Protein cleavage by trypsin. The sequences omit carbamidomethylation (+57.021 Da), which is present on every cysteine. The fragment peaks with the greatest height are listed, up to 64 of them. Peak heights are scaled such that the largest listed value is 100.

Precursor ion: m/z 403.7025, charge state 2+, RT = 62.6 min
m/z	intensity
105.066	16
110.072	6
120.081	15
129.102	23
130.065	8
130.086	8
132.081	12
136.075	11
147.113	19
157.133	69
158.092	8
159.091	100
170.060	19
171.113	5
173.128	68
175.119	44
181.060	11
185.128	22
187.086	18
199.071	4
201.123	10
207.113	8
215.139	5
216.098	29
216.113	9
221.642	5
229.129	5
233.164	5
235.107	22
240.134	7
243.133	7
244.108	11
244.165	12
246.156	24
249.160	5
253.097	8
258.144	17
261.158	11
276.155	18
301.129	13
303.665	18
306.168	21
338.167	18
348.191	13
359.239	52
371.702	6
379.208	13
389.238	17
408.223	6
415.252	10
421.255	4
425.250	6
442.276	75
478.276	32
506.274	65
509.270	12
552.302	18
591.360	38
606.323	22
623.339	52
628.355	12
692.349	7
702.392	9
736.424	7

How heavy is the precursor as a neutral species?
Evaluating 2 × (m/z − 1.00728) gives 805.390 Da.

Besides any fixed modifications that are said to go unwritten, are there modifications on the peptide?
Yes, it bears oxidation on M4.

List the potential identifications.
#1 GGWM[Oxidation]IAR (very high)

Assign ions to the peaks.
158.092 [y1-NH3], 159.091 [immonium W], 175.119 [y1], 229.129 [y2-NH3], 246.156 [y2], 301.129 [b3], 338.167 [y5-NH3^2], 359.239 [y3], 371.702 [precursor-CH4SO^2], 442.276 [y4-CH4SO], 506.274 [y4], 628.355 [y5-CH4SO], 692.349 [y5]

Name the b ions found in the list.
b3.

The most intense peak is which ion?
The peak at m/z 159.091 comes from immonium W, that is, the immonium ion of tryptophan.

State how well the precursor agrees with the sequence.
By calculation the m/z is 403.7025, which means an error of -0.1 ppm.